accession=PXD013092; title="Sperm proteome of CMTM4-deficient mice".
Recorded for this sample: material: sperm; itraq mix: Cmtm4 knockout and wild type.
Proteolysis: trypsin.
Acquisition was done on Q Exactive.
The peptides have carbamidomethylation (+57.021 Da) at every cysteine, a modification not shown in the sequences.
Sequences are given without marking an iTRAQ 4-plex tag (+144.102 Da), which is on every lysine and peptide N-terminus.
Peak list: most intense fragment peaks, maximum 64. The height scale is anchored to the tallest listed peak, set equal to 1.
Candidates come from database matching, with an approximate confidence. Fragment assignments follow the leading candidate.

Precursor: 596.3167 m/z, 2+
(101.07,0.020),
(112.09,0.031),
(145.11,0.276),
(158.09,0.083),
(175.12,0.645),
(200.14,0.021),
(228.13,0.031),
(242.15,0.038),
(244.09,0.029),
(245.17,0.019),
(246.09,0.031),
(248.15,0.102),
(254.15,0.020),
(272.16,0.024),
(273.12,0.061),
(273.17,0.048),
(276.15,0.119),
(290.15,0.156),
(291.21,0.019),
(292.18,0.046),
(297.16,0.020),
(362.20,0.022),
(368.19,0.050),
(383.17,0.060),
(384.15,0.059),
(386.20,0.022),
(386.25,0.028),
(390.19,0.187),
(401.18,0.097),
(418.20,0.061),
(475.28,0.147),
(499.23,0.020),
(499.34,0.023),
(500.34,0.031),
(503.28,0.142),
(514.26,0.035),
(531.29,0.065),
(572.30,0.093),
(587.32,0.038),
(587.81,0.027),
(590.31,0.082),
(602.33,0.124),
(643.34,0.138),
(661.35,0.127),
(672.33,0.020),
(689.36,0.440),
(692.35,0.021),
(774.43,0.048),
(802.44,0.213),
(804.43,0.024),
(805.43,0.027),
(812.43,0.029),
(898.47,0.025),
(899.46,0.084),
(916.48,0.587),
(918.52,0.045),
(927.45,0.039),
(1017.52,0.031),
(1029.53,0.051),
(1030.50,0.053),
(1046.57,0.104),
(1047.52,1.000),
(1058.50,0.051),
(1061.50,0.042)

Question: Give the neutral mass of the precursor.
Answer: From (m/z − 1.00728) × 2 we get 1190.619 Da.

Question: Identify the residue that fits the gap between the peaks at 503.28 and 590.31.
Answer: The spacing comes out at 87.03. That corresponds to serine (S), residue mass 87.03.

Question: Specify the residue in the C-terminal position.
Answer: R, arginine.

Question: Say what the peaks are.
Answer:
y1 +R 175.12
y2 +D 290.15
y3 +Q 418.20
y4 +I 531.29
y5 +A 602.33
y6 +S 689.36
y7 +L 802.44
y8 +N 916.48
b1 +M 276.15
b2 +N 390.19
b3 +L 503.28
b4 +S 590.31
b5 +A 661.35
b6 +I 774.43
b8 +QD 1017.52
y1-NH3 158.09
y2-NH3 273.12
y3-NH3 401.18
y4-NH3 514.26
y6-NH3 672.33
y8-H2O 898.47
y8-NH3 899.46
b4-H2O 572.30
b5-H2O 643.34
a1 248.15
a2 362.20
a3 475.28
precursor-H2O(2+) 587.32
precursor-NH3(2+) 587.81
internal-NL-CO 200.14
internal-NL 228.13
internal-IQ 242.15
internal-QD 244.09
internal-LSA-H2O 254.15
internal-LSA 272.16
internal-NLSA 386.20
imm. Q 101.07
imm. R-NH3 112.09
cleaved tag 145.11

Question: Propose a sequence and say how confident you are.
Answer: MNLSAIQDR
Conf.: very high

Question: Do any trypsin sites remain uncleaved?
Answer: Count: 0.

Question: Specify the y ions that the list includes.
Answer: y1, y2, y3, y4, y5, y6, y7 and y8.

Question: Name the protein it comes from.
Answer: ADP-ribosylation factor-like protein 8A (Arl8a, Q8VEH3), residues 147 to 155; number of other genes with the same peptide: 1.

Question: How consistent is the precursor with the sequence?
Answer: Referenced to the computed m/z of 596.3172, the error is -0.9 ppm.